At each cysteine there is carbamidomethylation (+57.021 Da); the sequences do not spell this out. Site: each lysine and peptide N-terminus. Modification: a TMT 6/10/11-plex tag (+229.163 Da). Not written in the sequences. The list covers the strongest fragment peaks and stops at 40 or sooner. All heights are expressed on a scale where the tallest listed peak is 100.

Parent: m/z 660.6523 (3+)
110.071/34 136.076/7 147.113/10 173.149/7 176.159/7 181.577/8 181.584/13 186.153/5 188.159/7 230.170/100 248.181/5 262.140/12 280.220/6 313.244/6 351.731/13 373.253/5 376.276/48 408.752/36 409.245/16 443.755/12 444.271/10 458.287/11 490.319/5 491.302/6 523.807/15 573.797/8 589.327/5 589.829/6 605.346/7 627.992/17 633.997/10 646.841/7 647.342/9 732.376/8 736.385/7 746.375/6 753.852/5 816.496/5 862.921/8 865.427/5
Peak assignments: {"whole tag": 230.170, "b2++": 351.731, "y1": 376.276, "b3++": 409.245, "b4-H3PO4++": 443.755, "y2": 491.302, "b6-H3PO4++": 573.797, "y3": 605.346, "p-H3PO4+++": 627.992, "y4": 736.385, "b9-H3PO4++": 753.852, "y5": 865.427}
Likeliest peptide: KDDS[+79.9663]MEMNDK 99%
PTMs: phosphorylation on S4 | Molecular formula: C70[13C]12H138N16[15N]3O30PS2 | Monoisotopic mass: 1978.9350 Da | Precursor error: +0.1 ppm | Matched intensity: 47% | Cleavages seen: 7 of 9 | Protein's organism: Plasmodium falciparum

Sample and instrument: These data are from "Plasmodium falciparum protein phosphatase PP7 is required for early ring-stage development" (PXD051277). Taxonomy: Plasmodium falciparum 3D7. Sample details: strain: 3D7 DiCre PP7-HA:loxP; material: schizonts (saponin-lysed parasite pellet); medium: RPMI 1640 with Albumax II in human erythrocytes; extract: SMOAC phosphopeptide enrichment, basic reversed-phase fractionation; tmt channels: vehicle (DMSO) vs rapamycin-induced PP7 disruption, 5 each; fraction: fraction 4. The proteins were cleaved with trypsin. The spectra come from Orbitrap Eclipse, and fragmentation was by HCD.